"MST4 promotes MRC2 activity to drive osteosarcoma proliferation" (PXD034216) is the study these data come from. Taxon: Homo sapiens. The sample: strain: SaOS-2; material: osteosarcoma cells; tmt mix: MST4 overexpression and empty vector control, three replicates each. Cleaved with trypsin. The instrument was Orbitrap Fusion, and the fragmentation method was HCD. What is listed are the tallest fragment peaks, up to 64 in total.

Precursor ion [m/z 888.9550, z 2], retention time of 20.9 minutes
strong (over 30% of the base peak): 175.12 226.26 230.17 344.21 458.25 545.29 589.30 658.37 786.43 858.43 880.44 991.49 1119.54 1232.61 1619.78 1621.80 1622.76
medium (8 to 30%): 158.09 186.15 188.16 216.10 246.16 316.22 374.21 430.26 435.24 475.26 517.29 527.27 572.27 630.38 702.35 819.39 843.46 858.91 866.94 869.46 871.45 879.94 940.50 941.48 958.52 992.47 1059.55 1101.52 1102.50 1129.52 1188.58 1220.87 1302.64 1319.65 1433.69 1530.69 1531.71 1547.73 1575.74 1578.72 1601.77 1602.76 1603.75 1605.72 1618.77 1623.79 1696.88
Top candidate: (tmt)-NNSLQTATENTQAR [0.99]
Chemical formula: C68[13C]4H122N23[15N]O28
Monoisotopic mass: 1775.8965 Da
Error: -0.6 ppm
Share of listed intensity explained: 61%
Backbone bonds with an ion: 12 of 13
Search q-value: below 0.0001
Protein match: FK506-binding protein 15 (FKBP15, Q5T1M5)
Taxon: Homo sapiens
Neutral mass: 1775.895 Da
Order taken from the database: T6-A7
Fragment ions: 158.09 [y1-NH3]; 175.12 [y1]; 216.10 [int NT]; 230.17 [whole tag]; 246.16 [y2]; 316.22 [a1]; 344.21 [b1]; 374.21 [y3]; 430.26 [a2]; 458.25 [b2]; 475.26 [y4]; 517.29 [a3]; 527.27 [b3-H2O]; 545.29 [b3]; 572.27 [y5-NH3]; 589.30 [y5]; 630.38 [a4]; 658.37 [b4]; 786.43 [b5]; 819.39 [y7]; 869.46 [b6-H2O]; 879.94 [precursor-H2O 2+]; 880.44 [precursor-NH3 2+]; 940.50 [b7-H2O]; 941.48 [b7-NH3]; 958.52 [b7]; 991.49 [y9]; 1059.55 [b8]; 1101.52 [y10-H2O]; 1102.50 [y10-NH3]; 1119.54 [y10]; 1232.61 [y11]; 1302.64 [b10]; 1319.65 [y12]; 1433.69 [y13]; 1602.76 [b13]; 1603.75 [b13 isotope]